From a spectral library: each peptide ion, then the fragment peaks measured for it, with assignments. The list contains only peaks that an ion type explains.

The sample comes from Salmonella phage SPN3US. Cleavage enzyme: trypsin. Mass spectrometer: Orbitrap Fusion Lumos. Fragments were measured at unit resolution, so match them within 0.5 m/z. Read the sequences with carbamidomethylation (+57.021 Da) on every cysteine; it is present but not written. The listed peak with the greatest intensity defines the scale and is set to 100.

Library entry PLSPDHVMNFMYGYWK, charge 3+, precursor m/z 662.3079
110.08 ... 50 (imm. H)
120.14 ... 63 (imm. F)
129.12 ... 34 (y1-18)
136.09 ... 48 (imm. Y)
147.09 ... 34 (y1)
159.02 ... 57 (imm. W)
183.16 ... 100 (a2)
211.13 ... 42 (b2)
298.13 ... 31 (b3)
315.19 ... 19 (y2-18)
324.27 ... 69 (b6^2)
333.15 ... 42 (y2)
373.66 ... 22 (b7^2)
496.35 ... 31 (b9^2 or y3)
510.27 ... 21 (b5)
536.19 ... 19 (y4-17)
553.18 ... 32 (y4)
554.14 ... 14 (y4 iso1)
570.25 ... 24 (b10^2)
629.32 ... 19 (b6-18)
647.25 ... 22 (b6)
656.47 ... 14 (precursor-18^3)
716.28 ... 44 (y5)
717.34 ... 17 (y5 iso1)
738.57 ... 20 (y11^2)
844.52 ... 22 (y13^2)
847.31 ... 26 (y6)
848.30 ... 15 (y6 iso1)
887.98 ... 31 (y14^2)
944.48 ... 25 (y15^2)
Confidence: almost certain, 99%

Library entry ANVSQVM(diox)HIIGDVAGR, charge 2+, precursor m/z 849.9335
110.17 ... 46 (imm. H)
157.07 ... 33 (y1-18)
169.06 ... 34 (b2-17)
175.16 ... 51 (y1)
186.10 ... 82 (b2)
285.15 ... 52 (b3)
344.14 ... 78 (a4)
355.22 ... 23 (b4-17)
402.19 ... 82 (y4)
517.16 ... 22 (y5)
574.23 ... 67 (y6)
600.35 ... 22 (y11^2)
687.33 ... 100 (y7)
707.82 ... 30 (y13^2)
744.34 ... 25 (b7-18)
800.41 ... 47 (y8)
841.10 ... 58 (precursor-18^2)
899.34 ... 22 (b8)
937.41 ... 40 (y9)
1012.35 ... 21 (b9)
1100.47 ... 54 (y10)
1199.54 ... 28 (y11)
Confidence: highly likely, 90%

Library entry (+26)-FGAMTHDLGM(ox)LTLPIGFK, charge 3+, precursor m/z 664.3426
110.21 ... 34 (imm. H)
120.17 ... 100 (imm. F)
129.14 ... 41 (y1-18)
147.15 ... 33 (y1)
203.15 ... 32 (a2)
231.14 ... 41 (b2)
274.23 ... 20 (a3)
294.18 ... 20 (y2)
302.18 ... 35 (b3)
351.31 ... 30 (y3)
450.30 ... 32 (b8^2)
464.33 ... 20 (y4)
478.63 ... 47 (b9^2)
516.22 ... 28 (b5-18)
543.32 ... 21 (y5-18 or b10-18^2)
552.35 ... 59 (b10^2)
561.32 ... 92 (y5)
653.31 ... 19 (b6-18)
674.44 ... 35 (y6)
775.41 ... 39 (y7)
888.44 ... 39 (y8)
909.41 ... 19 (y17^2)
956.44 ... 34 (b9)
Confidence: highly likely, 85%